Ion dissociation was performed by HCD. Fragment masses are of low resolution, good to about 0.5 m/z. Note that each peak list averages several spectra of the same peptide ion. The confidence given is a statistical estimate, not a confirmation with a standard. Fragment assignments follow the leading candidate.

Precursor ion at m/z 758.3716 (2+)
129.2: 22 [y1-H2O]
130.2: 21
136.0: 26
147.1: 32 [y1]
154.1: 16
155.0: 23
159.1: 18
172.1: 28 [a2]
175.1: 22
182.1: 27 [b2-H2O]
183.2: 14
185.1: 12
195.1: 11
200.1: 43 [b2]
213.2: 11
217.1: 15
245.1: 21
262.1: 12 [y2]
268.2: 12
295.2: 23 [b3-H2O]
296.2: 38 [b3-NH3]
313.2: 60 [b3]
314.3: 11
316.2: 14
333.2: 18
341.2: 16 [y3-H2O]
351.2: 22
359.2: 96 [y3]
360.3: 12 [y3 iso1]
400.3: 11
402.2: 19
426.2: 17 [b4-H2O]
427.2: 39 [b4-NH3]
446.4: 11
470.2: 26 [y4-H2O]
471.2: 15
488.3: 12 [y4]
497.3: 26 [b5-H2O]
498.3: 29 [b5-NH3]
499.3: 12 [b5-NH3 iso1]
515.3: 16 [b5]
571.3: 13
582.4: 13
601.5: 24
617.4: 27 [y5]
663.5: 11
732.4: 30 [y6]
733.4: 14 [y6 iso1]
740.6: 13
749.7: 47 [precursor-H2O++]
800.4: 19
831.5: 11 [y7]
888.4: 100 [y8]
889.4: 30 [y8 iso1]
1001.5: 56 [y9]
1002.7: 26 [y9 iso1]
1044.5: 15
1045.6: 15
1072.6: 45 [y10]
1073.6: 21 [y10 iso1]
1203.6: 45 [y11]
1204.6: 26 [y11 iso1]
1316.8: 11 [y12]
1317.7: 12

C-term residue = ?
Lysine [K].

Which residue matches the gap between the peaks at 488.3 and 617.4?
For a gap of 129.1, the match is glutamate (E), with residue mass 129.0.

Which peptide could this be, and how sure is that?
QAIMAIGVDEEPDK
Probability correct: 99%
Competing matches: none found

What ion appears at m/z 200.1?
Peak m/z 200.1 -> b2: the first 2 residues (QA), charge 1+.